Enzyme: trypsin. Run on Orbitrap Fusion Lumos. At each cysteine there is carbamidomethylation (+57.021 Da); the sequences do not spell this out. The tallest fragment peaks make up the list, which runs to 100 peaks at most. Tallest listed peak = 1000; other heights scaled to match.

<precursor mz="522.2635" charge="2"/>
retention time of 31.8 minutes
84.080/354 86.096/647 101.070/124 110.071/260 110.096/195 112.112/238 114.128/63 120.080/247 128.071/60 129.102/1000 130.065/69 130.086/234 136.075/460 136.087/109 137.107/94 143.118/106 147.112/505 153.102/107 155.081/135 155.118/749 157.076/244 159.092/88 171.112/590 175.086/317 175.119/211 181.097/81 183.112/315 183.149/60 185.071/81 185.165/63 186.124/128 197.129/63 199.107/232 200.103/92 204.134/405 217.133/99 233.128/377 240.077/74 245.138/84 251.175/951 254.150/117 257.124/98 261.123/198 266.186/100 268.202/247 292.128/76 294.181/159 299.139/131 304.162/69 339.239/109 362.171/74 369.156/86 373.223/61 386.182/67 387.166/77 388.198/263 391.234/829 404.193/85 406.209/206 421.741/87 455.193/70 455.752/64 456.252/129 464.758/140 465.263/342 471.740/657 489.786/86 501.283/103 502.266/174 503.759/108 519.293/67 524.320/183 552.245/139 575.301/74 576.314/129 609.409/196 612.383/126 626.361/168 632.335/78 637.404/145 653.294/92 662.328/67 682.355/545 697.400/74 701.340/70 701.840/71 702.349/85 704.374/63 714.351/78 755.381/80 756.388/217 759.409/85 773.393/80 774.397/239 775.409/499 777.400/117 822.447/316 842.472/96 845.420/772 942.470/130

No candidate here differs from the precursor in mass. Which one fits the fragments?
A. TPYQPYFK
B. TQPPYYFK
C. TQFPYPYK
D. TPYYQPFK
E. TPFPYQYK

Option: D; peptide: TPYYQPFK.

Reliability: firm
Fragment assignments: 147.112 is y1; 294.181 is y2; 391.234 is y3; 519.293 is y4; 682.355 is y5; 845.420 is y6; 942.470 is y7; 471.740 is y7^2; 199.107 is b2; 362.171 is b3; 653.294 is b5; 129.102 is y1-18; 130.086 is y1-17; 373.223 is y3-18; 501.283 is y4-18; 502.266 is y4-17; 181.097 is b2-18; 171.112 is a2; 455.193 is internal YYQ; 552.245 is internal PYYQ; 84.080 is immonium K-17; 101.070 is immonium Q; 120.080 is immonium F; 136.075 is immonium Y